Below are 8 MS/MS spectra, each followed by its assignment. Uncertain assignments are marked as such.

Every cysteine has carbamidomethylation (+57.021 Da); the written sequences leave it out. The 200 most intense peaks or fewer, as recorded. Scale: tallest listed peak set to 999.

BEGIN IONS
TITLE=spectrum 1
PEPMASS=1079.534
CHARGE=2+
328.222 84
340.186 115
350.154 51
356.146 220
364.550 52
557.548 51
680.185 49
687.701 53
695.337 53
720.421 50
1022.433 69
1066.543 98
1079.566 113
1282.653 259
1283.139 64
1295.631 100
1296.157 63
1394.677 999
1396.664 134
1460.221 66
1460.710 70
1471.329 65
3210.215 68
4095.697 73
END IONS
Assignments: none
Peptide call: no peptide assigned

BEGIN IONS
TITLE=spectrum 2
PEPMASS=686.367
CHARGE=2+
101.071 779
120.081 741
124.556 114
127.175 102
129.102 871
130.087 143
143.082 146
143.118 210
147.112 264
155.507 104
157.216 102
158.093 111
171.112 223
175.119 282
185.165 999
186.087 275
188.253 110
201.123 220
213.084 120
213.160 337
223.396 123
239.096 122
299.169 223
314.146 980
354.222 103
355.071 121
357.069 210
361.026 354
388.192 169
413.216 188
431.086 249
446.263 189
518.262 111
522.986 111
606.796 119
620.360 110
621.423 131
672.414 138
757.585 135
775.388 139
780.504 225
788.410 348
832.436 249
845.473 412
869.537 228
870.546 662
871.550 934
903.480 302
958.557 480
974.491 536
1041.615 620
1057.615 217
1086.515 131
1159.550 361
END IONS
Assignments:
y1 +K	147.112
y4 +GLE	446.263
y8	788.410
y9 +W	974.491
b2 +VL	213.160
y1-H2O	129.102
y1-NH3	130.087
a2	185.165
imm Q	101.071
Peptide call: VLGQWAEAAGLEK
Certainty: strong
Calculated monoisotopic mass: 1370.7194 Da
Bond coverage: 5 of 12

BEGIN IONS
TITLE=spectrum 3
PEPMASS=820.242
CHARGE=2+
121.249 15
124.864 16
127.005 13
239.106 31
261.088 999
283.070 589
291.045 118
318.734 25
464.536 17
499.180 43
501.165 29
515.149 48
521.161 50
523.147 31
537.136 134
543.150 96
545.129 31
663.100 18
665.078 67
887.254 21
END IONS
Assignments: none
Peptide call: no reliable match

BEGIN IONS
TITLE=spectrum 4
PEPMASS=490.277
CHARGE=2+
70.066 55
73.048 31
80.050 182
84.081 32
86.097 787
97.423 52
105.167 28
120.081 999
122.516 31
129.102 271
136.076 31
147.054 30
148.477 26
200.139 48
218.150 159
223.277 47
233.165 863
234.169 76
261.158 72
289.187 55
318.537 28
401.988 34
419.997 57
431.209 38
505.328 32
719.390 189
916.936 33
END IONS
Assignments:
y2 +KA	218.150
y3 +A	289.187
y7	719.390
b2 +FI	261.158
y2-H2O	200.139
a2	233.165
imm K-NH3	84.081
imm L/I	86.097
imm F	120.081
a2 isotope	234.169
Peptide call: FIESTLAKA
Certainty: weak

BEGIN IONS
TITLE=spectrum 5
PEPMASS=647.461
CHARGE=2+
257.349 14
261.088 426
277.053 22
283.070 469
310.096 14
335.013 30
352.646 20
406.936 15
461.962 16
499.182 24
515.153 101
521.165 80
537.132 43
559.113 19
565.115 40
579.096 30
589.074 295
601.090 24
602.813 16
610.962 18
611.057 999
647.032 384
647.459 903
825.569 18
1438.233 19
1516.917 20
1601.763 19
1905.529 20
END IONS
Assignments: none
Peptide call: no confident match

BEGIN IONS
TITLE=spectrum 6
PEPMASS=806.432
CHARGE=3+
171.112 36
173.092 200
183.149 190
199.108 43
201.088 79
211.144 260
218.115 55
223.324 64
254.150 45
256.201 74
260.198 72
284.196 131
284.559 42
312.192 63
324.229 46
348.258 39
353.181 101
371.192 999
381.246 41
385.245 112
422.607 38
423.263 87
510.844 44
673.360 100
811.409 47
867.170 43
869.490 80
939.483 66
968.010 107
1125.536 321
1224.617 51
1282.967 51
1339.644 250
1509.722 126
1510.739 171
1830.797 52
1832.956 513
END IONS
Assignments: none
Peptide call: none found

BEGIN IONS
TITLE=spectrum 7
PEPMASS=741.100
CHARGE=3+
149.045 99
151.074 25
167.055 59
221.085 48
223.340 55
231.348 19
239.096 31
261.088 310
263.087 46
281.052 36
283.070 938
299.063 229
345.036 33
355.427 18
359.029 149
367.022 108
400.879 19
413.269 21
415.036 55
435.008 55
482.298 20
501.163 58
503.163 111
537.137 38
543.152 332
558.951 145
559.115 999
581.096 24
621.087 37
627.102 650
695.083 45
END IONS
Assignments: none
Peptide call: unknown

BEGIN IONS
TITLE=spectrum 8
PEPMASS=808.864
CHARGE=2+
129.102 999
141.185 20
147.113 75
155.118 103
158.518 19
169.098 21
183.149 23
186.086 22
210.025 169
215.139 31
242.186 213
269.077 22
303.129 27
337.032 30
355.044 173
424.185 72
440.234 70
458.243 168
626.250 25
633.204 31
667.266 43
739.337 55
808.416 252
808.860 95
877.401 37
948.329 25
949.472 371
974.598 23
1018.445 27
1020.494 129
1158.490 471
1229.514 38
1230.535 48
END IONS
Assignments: none
Peptide call: unknown

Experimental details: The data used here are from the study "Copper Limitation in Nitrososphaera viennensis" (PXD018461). The sample was obtained from Nitrososphaera viennensis EN76. Enzyme used for proteolysis: trypsin. Measured on Q Exactive Plus. Note that fragments of known charge are reported as if singly charged.